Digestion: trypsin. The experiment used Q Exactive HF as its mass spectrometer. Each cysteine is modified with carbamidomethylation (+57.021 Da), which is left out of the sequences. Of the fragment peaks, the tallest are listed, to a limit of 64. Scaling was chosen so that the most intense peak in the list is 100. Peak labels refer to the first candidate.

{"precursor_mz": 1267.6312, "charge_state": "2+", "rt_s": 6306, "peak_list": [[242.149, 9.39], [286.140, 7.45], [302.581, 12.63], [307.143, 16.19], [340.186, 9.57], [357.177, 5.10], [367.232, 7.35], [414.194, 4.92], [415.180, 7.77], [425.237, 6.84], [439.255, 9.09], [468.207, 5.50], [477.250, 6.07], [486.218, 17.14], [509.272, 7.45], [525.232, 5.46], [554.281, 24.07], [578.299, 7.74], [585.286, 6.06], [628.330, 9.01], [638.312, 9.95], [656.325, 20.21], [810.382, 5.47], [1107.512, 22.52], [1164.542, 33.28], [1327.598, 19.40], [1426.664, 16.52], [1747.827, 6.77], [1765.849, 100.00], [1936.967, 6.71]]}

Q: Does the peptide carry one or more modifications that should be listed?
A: No, nothing to report.

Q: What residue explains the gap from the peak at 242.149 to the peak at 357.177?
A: The observed gap, 115.028, agrees with the residue mass of aspartate (D), 115.027.

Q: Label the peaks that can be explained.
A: 307.143: y2 | 477.250: y4 | 578.299: y5 | 810.382: y7 | 1107.512: y10 | 1164.542: y11 | 1327.598: y12 | 1426.664: y13 | 1765.849: y16 | 242.149: b3 | 357.177: b4 | 486.218: b5 | 656.325: b7 | 1747.827: y16-H2O | 468.207: b5-H2O | 638.312: b7-H2O | 628.330: a7 | 286.140: int. LGD | 340.186: int. PIE | 415.180: int. LGDE | 439.255: int. PIEV

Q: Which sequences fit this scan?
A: ALGDEIGIPIEVYGPEATMTGICK
Estimated probability: 99%

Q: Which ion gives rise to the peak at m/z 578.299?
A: Ion y5 is the peak at m/z 578.299: the last 5 residues (TGICK), charge 1+.

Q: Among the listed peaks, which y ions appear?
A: y2, y4, y5, y7, y10, y11, y12, y13 and y16.

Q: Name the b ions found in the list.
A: b3, b4, b5 and b7.